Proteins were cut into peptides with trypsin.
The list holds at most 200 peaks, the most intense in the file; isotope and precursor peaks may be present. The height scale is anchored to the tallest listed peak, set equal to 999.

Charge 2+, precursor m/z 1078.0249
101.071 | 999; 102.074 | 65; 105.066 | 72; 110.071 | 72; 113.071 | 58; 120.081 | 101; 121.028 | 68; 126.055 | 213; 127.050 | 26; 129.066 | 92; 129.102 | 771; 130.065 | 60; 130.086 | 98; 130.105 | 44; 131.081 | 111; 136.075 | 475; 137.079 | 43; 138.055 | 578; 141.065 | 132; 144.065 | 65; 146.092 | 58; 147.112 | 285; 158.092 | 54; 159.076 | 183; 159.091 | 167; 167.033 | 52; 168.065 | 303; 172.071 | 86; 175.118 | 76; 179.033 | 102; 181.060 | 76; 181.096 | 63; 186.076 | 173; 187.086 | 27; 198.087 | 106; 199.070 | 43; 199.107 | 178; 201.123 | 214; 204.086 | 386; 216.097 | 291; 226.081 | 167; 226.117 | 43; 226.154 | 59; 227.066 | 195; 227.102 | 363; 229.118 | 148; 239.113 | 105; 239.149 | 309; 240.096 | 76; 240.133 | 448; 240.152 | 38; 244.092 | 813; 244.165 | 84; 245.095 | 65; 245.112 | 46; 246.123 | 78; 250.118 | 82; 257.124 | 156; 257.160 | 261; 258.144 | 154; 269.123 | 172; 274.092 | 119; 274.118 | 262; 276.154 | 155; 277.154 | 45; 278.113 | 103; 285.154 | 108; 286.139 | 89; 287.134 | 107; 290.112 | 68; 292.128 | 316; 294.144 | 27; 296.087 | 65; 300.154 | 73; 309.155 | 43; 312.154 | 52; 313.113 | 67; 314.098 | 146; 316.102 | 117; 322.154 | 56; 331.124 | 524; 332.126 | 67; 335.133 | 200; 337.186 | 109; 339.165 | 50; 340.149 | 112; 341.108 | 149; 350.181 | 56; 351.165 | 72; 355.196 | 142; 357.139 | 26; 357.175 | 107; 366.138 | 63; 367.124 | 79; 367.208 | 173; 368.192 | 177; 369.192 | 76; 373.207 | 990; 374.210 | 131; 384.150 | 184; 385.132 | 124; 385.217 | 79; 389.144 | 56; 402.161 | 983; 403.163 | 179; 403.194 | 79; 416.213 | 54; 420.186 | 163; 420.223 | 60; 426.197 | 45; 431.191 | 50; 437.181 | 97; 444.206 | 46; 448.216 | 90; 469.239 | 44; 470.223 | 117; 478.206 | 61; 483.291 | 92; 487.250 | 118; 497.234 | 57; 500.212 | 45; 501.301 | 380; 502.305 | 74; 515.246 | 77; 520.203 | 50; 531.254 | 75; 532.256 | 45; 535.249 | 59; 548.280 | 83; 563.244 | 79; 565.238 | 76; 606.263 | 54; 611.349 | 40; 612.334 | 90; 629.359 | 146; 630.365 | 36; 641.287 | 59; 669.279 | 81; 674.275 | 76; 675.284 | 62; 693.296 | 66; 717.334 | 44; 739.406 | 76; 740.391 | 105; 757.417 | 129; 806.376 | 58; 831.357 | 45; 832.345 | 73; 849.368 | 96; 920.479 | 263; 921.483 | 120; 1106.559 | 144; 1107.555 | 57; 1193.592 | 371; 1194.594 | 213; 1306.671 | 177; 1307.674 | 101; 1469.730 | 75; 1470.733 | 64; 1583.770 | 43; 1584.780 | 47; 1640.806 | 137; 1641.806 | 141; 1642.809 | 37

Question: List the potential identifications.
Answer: ASQDIGNYLSWYQQKPEK, probability 99%

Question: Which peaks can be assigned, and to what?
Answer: y1 at 147.11, y2 at 276.15, y3 at 373.21, y4 at 501.30, y5 at 629.36, y6 at 757.42, y7 at 920.48, y8 at 1106.56, y9 at 1193.59, y10 at 1306.67, y11 at 1469.73, y12 at 1583.77, y13 at 1640.81, b2 at 159.08, b3 at 287.13, b4 at 402.16, b5 at 515.25, b8 at 849.37, y1-H2O at 129.10, y1-NH3 at 130.09, y2-H2O at 258.14, y3-H2O at 355.20, y4-H2O at 483.29, y5-H2O at 611.35, y5-NH3 at 612.33, y6-H2O at 739.41, y6-NH3 at 740.39, b2-H2O at 141.07, b3-H2O at 269.12, b4-H2O at 384.15, b4-NH3 at 385.13, b5-H2O at 497.23, b7-NH3 at 669.28, b8-H2O at 831.36, b8-NH3 at 832.35, a2 at 131.08, a5 at 487.25, internal-IGN at 285.15, internal-DIG at 286.14, internal-SQD-H2O at 313.11, internal-SQD at 331.12, internal-GNY at 335.13, internal-QDI at 357.18, internal-QQK at 385.22, internal-YQQ at 420.19, internal-SWY at 437.18, internal-SQDI at 444.21, internal-IGNY at 448.22, internal-WYQ at 478.21, internal-YQQK at 548.28, internal-SWYQ at 565.24, internal-WYQQ at 606.26, immonium Q at 101.07, immonium Y at 136.08, immonium W at 159.09, immonium Q isotope at 102.07, y1-H2O isotope at 130.11, immonium Y isotope at 137.08, internal-SQD isotope at 332.13, y3 isotope at 374.21, b4 isotope at 403.16, y4 isotope at 502.31, y5 isotope at 630.37, y7 isotope at 921.48, y8 isotope at 1107.56, y9 isotope at 1194.59, y10 isotope at 1307.67, y11 isotope at 1470.73, y12 isotope at 1584.78, y13 isotope at 1641.81, y13 2nd isotope at 1642.81

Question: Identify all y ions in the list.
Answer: y1, y2, y3, y4, y5, y6, y7, y8, y9, y10, y11, y12 and y13.

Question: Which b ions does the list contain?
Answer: b2, b3, b4, b5 and b8.

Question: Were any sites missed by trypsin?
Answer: None were missed.